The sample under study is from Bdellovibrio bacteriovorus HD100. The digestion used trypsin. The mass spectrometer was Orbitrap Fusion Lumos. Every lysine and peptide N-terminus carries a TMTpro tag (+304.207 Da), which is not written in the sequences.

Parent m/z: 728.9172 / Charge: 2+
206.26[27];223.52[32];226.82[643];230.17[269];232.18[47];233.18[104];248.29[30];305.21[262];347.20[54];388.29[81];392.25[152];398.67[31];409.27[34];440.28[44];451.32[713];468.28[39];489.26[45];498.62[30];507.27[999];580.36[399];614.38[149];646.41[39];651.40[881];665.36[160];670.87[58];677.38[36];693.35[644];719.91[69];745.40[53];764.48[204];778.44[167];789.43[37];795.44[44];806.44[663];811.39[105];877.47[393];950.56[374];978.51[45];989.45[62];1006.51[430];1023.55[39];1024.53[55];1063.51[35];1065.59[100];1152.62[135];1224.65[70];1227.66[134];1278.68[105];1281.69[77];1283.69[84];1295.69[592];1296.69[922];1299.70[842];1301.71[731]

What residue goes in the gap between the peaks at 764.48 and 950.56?
Subtraction gives 186.08, which matches the residue mass of tryptophan (W) (186.08).

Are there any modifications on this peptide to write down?
No modification to report.

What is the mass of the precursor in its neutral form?
(m/z − 1.00728) × 2 = 1455.820 Da.

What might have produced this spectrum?
SDWIAEK
ID confidence: confident

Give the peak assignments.
507.27: b2 | 651.40: y3 | 451.32: y1 | 806.44: b4 | 693.35: b3 | 1006.51: b6 | 580.36: y2 | 877.47: b5 | 950.56: y5 | 305.21: tag ion | 764.48: y4 | 778.44: a4 | 665.36: a3 | 392.25: b1 | 1065.59: y6 | 719.91: prec-H2O++ | 978.51: a6 | 489.26: b2-H2O

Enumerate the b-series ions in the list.
b1, b2, b3, b4, b5 and b6.

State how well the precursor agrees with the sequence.
Theory gives m/z 728.9182; the error is then -1.4 ppm.